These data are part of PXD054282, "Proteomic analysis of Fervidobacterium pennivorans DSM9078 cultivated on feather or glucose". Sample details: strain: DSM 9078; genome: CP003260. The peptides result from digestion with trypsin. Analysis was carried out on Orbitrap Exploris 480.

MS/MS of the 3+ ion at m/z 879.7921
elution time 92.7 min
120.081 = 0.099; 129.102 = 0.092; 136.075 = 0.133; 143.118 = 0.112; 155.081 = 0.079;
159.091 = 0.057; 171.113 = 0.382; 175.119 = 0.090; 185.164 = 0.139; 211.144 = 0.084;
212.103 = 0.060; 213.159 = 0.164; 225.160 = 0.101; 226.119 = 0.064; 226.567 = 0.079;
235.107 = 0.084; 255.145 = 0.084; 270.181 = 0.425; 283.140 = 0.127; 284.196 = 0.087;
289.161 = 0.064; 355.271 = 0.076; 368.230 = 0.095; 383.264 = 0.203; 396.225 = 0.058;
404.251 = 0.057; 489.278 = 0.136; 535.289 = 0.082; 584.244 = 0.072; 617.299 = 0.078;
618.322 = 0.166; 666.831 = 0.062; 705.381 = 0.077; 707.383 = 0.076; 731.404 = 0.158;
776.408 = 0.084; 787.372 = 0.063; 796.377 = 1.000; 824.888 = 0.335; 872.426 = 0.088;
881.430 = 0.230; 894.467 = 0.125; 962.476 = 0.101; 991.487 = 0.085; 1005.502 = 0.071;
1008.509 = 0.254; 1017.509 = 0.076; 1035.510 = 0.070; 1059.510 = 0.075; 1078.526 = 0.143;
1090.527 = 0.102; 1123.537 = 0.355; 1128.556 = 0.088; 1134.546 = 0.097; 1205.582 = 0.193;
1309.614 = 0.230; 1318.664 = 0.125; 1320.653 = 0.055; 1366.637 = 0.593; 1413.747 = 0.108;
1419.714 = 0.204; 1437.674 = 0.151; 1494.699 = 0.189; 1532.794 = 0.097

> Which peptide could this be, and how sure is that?
1) VAVLVSSGMGGFLTLAEQNEVMKEK, confident

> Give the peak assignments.
  120.081 imm F
  129.102 y_1-H2O
  143.118 a_2
  171.113 b_2
  270.181 b_3
  284.196 internal AVL
  355.271 a_4
  383.264 b_4
  404.251 y_3
  535.289 y_4
  991.487 y_18++
  1005.502 y_8
  1078.526 y_20++
  1134.546 y_9
  1205.582 y_10
  1318.664 y_11
  1419.714 y_12
  1532.794 y_13